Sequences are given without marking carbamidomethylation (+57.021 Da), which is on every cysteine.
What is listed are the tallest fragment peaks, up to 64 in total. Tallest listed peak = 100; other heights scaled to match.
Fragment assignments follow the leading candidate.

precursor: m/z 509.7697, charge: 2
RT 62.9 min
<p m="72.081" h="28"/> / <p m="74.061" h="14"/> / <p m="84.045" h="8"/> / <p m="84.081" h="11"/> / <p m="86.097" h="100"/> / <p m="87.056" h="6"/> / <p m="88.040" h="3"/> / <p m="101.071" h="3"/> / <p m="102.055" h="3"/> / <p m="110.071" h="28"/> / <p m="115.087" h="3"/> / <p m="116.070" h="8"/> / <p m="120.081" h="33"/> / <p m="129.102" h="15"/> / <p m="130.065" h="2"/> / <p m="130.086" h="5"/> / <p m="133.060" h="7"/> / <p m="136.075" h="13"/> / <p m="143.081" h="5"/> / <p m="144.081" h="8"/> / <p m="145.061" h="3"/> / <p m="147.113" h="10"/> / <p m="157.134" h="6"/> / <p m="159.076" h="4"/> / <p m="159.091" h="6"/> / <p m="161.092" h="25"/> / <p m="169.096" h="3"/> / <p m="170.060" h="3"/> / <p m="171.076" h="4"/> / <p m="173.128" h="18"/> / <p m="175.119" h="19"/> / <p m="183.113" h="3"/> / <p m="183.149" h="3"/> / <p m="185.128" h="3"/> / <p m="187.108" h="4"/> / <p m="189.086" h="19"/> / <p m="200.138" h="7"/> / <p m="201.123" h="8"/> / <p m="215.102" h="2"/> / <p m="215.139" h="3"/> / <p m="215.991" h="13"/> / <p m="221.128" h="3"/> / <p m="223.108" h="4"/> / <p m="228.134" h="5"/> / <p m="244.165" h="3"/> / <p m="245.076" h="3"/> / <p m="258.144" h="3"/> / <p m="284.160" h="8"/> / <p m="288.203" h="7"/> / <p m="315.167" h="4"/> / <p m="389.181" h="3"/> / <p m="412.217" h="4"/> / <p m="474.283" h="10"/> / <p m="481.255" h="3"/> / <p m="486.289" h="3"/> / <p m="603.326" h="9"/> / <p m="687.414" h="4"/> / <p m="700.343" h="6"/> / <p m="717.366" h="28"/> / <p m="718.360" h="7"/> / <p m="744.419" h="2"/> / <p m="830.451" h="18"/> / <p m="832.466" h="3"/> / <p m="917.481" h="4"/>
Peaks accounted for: 74.061: a1; 84.045: Imm-E-H2O; 86.097: Imm-L/I; 87.056: Imm-N; 102.055: Imm-E; 159.091: Imm-W; 161.092: a2; 171.076: b2-H2O; 173.128: int SL-CO; 175.119: y1; 183.113: int SL-H2O; 189.086: b2; 200.138: int LN-CO; 201.123: int SL; 228.134: int LN; 284.160: b3-H2O; 288.203: y2; 315.167: int SLN; 474.283: y3; 603.326: y4; 700.343: y5-NH3; 717.366: y5; 830.451: y6; 917.481: y7
Top candidate: TSLNEWLR
Reliability: high, 99%
Alternatives: nothing close
PTMs: none; Molecular formula: C45H71N13O14; Theoretical neutral mass: 1017.5243 Da; Explained intensity: 55%; Cleavages seen: 7 of 7; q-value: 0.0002

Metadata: Enzymatic digestion was performed using trypsin. MS instrument: Q Exactive HF-X | fragmentation: HCD.